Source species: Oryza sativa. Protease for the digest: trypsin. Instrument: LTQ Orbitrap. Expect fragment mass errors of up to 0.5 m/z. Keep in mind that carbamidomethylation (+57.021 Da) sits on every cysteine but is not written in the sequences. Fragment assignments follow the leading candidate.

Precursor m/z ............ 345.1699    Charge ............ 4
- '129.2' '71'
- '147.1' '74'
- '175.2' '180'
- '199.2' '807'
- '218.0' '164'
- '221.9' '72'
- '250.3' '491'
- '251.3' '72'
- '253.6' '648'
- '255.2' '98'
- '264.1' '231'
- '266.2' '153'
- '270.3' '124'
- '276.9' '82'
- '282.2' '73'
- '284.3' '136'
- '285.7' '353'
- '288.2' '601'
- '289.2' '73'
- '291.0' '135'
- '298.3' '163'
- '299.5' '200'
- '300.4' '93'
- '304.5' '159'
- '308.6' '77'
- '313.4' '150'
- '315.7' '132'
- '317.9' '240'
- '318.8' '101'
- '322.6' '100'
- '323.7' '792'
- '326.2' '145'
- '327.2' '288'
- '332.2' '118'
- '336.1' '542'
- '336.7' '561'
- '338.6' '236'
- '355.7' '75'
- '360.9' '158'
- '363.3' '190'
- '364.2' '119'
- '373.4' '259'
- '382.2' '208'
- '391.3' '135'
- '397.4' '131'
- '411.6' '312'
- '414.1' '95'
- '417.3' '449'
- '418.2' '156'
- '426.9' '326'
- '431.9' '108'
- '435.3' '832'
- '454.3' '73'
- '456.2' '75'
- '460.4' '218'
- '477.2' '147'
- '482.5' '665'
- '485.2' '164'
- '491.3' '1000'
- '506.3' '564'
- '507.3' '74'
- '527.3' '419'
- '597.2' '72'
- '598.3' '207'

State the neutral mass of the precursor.
1376.650 Da [(m/z − 1.00728) × 4].

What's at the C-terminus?
It is lysine (K).

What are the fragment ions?
  129.2 y1-H2O+
  147.1 y1+
  199.2 y3++
  266.2 y2-H2O+
  284.3 y2+
  288.2 y8+++
  327.2 b5++
  355.7 b6++
  363.3 y7++
  391.3 b7++
  397.4 y3+
  411.6 b11+++
  426.9 b8++
  431.9 y8++
  491.3 b9++
  597.2 y5+

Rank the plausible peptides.
1. CHFAHGAAELHK (confidence 99%)

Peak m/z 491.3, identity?
m/z: 491.3 | Ion: b9++ | Description: the first 9 residues (CHFAHGAAE), charge 2+

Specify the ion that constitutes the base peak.
m/z 491.3 is b9++: the first 9 residues (CHFAHGAAE), charge 2+.